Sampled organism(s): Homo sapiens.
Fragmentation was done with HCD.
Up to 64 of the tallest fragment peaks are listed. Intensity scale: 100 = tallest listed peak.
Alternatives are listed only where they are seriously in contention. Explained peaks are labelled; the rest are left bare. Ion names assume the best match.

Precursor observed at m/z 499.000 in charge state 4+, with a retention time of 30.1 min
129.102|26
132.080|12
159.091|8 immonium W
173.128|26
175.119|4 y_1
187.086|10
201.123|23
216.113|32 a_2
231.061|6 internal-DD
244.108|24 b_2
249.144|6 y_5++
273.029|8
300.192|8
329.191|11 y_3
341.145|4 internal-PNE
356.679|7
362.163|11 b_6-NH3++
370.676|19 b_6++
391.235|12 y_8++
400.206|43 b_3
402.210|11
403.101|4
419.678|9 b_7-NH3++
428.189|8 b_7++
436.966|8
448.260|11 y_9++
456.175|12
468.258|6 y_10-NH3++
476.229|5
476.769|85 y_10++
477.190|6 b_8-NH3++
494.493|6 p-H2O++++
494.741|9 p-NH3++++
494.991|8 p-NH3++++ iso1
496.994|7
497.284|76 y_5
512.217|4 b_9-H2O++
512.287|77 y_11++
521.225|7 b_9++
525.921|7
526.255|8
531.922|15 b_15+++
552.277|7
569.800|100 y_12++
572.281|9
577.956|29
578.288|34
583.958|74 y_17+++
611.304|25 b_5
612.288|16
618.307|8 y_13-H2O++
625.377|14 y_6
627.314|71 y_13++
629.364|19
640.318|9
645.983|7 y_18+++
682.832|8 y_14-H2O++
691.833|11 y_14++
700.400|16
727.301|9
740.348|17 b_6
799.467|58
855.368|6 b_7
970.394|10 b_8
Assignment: GWRPNEDDAGNGVKPAPGR
Reliability: very likely, 90%
Next best: none in contention
Modified residues: none
Formula: C84H129N29O28
Cleavages seen: 15 of 18
Species: Homo sapiens
Observed mass: 1991.971 Da